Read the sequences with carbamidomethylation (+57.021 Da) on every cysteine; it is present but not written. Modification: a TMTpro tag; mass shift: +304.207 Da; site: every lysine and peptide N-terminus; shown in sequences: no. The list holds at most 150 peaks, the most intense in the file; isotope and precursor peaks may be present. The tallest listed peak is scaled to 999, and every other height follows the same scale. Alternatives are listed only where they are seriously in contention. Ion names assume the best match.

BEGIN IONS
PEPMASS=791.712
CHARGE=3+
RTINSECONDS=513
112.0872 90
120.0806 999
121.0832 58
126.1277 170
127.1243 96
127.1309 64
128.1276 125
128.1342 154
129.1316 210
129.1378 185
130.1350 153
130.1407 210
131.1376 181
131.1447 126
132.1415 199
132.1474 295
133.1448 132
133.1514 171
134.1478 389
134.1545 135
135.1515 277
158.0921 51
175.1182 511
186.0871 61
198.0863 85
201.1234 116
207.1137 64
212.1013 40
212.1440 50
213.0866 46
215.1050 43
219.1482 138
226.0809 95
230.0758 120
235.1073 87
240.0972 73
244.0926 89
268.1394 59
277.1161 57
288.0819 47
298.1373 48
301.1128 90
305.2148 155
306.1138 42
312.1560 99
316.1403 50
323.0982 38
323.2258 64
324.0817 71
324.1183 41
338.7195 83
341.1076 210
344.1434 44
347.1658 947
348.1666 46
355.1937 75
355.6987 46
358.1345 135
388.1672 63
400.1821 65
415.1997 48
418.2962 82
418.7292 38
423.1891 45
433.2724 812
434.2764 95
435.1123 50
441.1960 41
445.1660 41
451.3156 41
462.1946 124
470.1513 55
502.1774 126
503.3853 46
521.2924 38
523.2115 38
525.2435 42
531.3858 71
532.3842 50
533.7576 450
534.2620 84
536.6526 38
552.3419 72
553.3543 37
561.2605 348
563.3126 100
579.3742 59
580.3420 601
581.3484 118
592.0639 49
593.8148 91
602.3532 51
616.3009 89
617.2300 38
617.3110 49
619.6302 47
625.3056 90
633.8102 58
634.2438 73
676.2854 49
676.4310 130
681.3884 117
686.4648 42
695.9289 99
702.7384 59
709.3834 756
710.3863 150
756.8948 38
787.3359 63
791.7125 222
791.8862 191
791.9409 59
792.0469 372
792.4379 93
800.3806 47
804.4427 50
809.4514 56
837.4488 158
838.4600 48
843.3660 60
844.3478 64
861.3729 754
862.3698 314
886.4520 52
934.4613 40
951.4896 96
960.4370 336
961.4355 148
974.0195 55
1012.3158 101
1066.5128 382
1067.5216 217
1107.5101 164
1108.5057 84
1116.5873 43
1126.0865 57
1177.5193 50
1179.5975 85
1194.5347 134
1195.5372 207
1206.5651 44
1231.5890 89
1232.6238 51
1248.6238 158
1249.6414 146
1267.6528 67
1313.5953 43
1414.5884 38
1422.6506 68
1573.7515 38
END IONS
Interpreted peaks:
* 175.1182 = y(1) +R
* 347.1658 = y(3) +GD
* 462.1946 = y(4) +D
* 561.2605 = y(5) +V
* 676.2854 = y(6) +D
* 861.3729 = y(8) +GQ
* 960.4370 = y(9) +V
* 1107.5101 = y(10) +F
* 1194.5347 = y(11) +S
* 1422.6506 = y(13) +DL
* 433.2724 = b(1) +Q
* 580.3420 = b(2) +F
* 709.3834 = b(3) +E
* 837.4488 = b(4) +Q
* 951.4896 = b(5) +N
* 1066.5128 = b(6) +D
* 1179.5975 = b(7) +L
* 158.0921 = y(1)-17
* 445.1660 = y(4)-17
* 787.3359 = y(7)-17
* 843.3660 = y(8)-18
* 844.3478 = y(8)-17
* 1177.5193 = y(11)-17
* 563.3126 = b(2)-17
* 934.4613 = b(5)-17
* 1248.6238 = b(8)-18
* 552.3419 = a(2)
* 681.3884 = a(3)
* 809.4514 = a(4)
* 791.7125 = precursor^3+
* 186.0871 = internal GQ
* 201.1234 = internal LS
* 207.1137 = internal SF-28
* 230.0758 = internal ND
* 235.1073 = internal SF
* 244.0926 = internal QD
* 277.1161 = internal FE
* 288.0819 = internal DGD
* 301.1128 = internal GQD
* 358.1345 = internal QND
* 400.1821 = internal VGQD
* 112.0872 = immonium R-17
* 120.0806 = immonium F
* 305.2148 = intact tag
* 126.1277 = tag reporter
* 127.1243 = tag reporter
* 127.1309 = tag reporter
* 128.1276 = tag reporter
* 128.1342 = tag reporter
* 129.1316 = tag reporter
* 129.1378 = tag reporter
* 130.1350 = tag reporter
* 130.1407 = tag reporter
* 131.1376 = tag reporter
* 131.1447 = tag reporter
* 132.1415 = tag reporter
* 132.1474 = tag reporter
* 133.1448 = tag reporter
* 133.1514 = tag reporter
* 134.1478 = tag reporter
* 134.1545 = tag reporter
* 135.1515 = tag reporter
* 121.0832 = immonium F M+1
* 348.1666 = y(3) M+1
* 434.2764 = b(1) M+1
* 581.3484 = b(2) M+1
* 710.3863 = b(3) M+1
* 792.0469 = precursor^3+ M+1
* 862.3698 = y(8) M+1
* 961.4355 = y(9) M+1
* 1067.5216 = b(6) M+1
* 1108.5057 = y(10) M+1
Peptide candidates:
- QFEQNDLSFVGQDVDGDR: 99%
Molecular formula: C95[13C]7H154N26[15N]2O37 | Theoretical neutral mass: 2372.1205 Da | Share of listed intensity explained: 72% | From protein: CTP synthase 2 (CTPS2, Q9NRF8) | Residues: 491-508 | Taxon: Homo sapiens | Neutral mass: 2372.114 Da

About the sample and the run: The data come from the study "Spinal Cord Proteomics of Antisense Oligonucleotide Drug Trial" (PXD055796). Sample source (organism): Homo sapiens. Recorded for this sample: run type: fraction series; material: spinal cord tissue; extract: high-pH reversed-phase peptide fraction; fraction: 43. The protease here was trypsin. The measurements used Orbitrap Astral as the mass spectrometer and HCD for fragmentation.